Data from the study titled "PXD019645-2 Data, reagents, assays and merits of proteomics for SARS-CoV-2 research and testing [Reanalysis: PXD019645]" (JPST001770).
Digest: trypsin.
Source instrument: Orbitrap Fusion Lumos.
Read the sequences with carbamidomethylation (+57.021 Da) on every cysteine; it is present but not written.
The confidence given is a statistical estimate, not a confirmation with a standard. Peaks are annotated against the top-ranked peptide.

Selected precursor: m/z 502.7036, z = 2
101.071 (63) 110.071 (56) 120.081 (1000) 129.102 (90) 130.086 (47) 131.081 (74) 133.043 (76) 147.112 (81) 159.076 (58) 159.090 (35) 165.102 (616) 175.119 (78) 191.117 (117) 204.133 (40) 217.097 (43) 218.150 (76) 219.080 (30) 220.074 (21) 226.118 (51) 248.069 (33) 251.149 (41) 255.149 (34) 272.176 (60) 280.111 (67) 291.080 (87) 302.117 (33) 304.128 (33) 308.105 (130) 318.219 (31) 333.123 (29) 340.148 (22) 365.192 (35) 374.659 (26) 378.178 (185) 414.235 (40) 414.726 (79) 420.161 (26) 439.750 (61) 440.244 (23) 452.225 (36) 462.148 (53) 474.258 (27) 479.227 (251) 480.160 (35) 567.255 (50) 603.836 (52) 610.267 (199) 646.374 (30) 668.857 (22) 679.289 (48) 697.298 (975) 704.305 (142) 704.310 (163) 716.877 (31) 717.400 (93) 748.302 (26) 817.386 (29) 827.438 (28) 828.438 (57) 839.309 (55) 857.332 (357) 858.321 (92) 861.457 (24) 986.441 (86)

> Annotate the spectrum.
* 120.08 = imm. F
* 129.10 = y1-18
* 130.09 = y1-17
* 133.04 = imm. C(cam)
* 147.11 = y1
* 218.15 = y2
* 219.08 = int SM
* 220.07 = int CS-28
* 248.07 = int CS
* 280.11 = a2
* 308.11 = b2
* 333.12 = int TCA
* 340.15 = y6-18^2
* 378.18 = y3
* 420.16 = y7-18^2
* 479.23 = y4
* 480.16 = int CSMT
* 610.27 = y5
* 679.29 = y6-18
* 697.30 = y6
* 857.33 = y7

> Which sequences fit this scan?
FCSMTCAK, 99%

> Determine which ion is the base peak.
Peak m/z 120.081 -> imm. F: the immonium ion of phenylalanine.

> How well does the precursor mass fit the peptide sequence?
The error is +0.1 ppm relative to the theoretical m/z of 502.7035.

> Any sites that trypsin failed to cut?
No missed cleavages.